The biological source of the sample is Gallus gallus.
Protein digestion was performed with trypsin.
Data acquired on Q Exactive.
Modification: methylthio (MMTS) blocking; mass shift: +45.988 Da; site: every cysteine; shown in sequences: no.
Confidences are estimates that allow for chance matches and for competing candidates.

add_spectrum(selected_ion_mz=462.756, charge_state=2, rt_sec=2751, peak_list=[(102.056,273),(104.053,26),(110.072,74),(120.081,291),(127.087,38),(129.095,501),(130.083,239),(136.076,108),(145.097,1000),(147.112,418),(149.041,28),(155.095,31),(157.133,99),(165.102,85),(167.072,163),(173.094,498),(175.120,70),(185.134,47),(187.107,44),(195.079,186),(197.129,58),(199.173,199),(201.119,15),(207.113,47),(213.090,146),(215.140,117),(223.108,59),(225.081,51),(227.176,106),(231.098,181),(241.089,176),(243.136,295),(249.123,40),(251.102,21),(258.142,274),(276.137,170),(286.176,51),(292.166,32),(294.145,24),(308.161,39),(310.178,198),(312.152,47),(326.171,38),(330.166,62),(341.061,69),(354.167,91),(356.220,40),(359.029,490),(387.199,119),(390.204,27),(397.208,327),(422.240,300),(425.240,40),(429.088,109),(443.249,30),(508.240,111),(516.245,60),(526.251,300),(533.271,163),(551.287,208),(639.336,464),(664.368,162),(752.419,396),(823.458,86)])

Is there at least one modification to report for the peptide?
None.

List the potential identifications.
TAIIESYK [99%]

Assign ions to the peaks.
- 147.112: y(1) +K
- 310.178: y(2) +Y
- 397.208: y(3) +S
- 526.251: y(4) +E
- 639.336: y(5) +I
- 752.419: y(6) +I
- 823.458: y(7) +A
- 173.094: b(2) +TA
- 286.176: b(3) +I
- 292.166: y(2)-H2O
- 508.240: y(4)-H2O
- 145.097: a(2)
- 330.166: int IES
- 356.220: int IIE
- 443.249: int IIES
- 102.056: imm. E
- 136.076: imm. Y

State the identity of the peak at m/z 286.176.
mz=286.176; ion=b(3); description=the first 3 residues (TAI), charge 1+

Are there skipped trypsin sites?
Zero missed sites.